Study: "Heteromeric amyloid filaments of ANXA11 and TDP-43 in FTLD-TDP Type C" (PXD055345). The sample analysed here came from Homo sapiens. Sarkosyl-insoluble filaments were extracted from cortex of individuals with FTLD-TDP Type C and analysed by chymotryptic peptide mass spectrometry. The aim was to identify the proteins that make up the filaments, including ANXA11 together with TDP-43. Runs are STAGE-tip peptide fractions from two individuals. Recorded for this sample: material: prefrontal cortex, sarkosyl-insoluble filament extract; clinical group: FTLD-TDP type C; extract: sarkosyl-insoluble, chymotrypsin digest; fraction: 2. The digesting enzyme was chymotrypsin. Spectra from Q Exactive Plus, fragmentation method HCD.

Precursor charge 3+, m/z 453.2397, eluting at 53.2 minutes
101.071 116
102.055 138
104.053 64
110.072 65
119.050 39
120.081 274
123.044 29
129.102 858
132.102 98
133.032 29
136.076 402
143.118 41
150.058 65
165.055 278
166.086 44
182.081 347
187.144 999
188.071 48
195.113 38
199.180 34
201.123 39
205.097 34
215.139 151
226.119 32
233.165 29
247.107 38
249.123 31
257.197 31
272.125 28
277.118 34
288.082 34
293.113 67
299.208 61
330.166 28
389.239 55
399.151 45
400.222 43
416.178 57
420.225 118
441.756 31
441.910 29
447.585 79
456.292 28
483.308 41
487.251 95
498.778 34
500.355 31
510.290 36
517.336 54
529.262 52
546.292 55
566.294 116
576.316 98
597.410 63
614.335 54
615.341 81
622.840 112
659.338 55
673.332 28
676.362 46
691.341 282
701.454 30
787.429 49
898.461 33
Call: KAVGSSEKIFEY [0.80]
Neutral mass: 1356.697 Da
Explained peaks:
mz,ion
182.081,y1
299.208,b3
659.338,b7
330.166,b7(2+)
787.429,b8
293.113,y2-H2O
441.756,b9-H2O(2+)
102.055,immonium E
120.081,immonium F
136.076,immonium Y